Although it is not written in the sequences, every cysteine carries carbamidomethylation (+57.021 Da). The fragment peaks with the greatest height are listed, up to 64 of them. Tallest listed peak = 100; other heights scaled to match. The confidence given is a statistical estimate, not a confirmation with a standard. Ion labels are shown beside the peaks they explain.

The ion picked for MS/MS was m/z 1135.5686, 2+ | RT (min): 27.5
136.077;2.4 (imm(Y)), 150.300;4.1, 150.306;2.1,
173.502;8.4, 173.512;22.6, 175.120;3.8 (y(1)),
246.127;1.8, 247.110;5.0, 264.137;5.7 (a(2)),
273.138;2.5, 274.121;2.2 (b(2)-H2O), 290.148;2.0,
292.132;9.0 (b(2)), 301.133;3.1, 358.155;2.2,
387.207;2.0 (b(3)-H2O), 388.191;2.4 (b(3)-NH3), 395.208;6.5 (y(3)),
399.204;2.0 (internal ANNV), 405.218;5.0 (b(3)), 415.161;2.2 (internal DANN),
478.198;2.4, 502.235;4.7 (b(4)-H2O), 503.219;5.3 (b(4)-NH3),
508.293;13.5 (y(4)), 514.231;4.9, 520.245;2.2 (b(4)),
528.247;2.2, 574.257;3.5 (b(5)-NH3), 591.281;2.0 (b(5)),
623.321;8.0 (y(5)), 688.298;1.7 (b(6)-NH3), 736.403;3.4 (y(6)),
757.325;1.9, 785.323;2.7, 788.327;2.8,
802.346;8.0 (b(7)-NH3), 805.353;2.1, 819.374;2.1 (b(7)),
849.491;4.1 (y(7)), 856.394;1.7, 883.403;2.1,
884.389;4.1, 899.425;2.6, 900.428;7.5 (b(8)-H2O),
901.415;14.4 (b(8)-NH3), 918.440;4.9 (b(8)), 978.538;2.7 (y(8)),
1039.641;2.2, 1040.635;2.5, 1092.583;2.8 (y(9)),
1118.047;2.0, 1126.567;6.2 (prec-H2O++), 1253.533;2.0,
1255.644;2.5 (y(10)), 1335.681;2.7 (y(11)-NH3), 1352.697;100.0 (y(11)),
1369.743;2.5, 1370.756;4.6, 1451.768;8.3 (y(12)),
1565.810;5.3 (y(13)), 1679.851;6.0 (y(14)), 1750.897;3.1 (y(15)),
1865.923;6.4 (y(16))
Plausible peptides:
1) QYIDANNVPYNELLDLGYR - 0.99
Modified residues: none
Explained intensity: 74%
Organism: Saccharomyces cerevisiae
Precursor neutral mass: 2269.123 Da
Residues whose order the peaks leave open: Q1-Y2, G17-Y18

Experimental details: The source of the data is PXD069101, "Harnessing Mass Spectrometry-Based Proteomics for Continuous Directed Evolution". Material from Saccharomyces cerevisiae was analysed. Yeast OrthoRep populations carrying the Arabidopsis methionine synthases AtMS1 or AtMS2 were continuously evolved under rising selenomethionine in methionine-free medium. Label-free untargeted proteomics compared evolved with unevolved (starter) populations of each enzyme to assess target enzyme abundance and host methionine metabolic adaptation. The sample: method: nano C18 LC, Orbitrap Fusion DDA, label-free. Cleavage enzyme: trypsin. Ion dissociation was performed by HCD.